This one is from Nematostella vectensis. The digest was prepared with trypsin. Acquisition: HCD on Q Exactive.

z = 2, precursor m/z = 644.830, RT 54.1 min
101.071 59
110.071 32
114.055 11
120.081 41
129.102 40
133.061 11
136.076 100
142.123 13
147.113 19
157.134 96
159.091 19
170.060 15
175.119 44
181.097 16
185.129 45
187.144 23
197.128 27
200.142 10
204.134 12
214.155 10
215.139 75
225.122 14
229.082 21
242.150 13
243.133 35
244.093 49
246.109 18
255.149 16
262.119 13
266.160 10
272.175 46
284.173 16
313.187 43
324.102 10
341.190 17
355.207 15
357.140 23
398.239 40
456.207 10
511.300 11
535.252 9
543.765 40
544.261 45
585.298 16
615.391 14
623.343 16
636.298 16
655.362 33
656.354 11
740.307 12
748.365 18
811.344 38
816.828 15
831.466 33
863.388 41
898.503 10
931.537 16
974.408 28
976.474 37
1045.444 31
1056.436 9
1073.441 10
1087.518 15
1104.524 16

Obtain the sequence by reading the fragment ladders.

The precursor m/z of 644.830 at charge 2+ translates to a neutral mass of 1287.645 Da.

In the y series, reading runs from the C-terminus and begins at water plus a proton (19.018):
y1 147.113: +128.095 = K
y2 284.173: +137.060 = H
y3 355.207: +71.034 = A
y5 585.298: +230.091 = possibly E + T, or M + V (order not shown)
y6 748.365: +163.067 = Y
y7 863.388: +115.023 = D
y8 976.474: +113.086 = L/I
y9 1104.524: +128.050 = Q
Intact peptide (MH+) less the final y ion: 184.13 = possibly A + L/I (order not shown)

The b ions, taken from the N-terminus, build up from a proton (1.007):
b2 185.129: +184.122 = possibly A + L/I (order not shown)
b3 313.187: +128.058 = Q

From these steps alone: [184.122 Da]QLDY[230.091 Da]AHK. L stands for leucine or isoleucine, which have the same mass.

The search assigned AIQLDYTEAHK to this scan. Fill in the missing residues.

184.122 Da is AI, whose residues add up to 184.121.
230.091 Da is TE, whose residues add up to 230.090.
Its calculated mass is 1287.646 Da, and the precursor gives 1287.645.

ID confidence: 99%
Ions assigned:
147.113  y1
284.173  y2
355.207  y3
585.298  y5
748.365  y6
863.388  y7
976.474  y8
1104.524  y9
185.129  b2
313.187  b3
129.102  y1-H2O
266.160  y2-H2O
543.765  y9-H2O++
544.261  y9-NH3++
157.134  a2
101.071  immonium Q
110.071  immonium H
136.076  immonium Y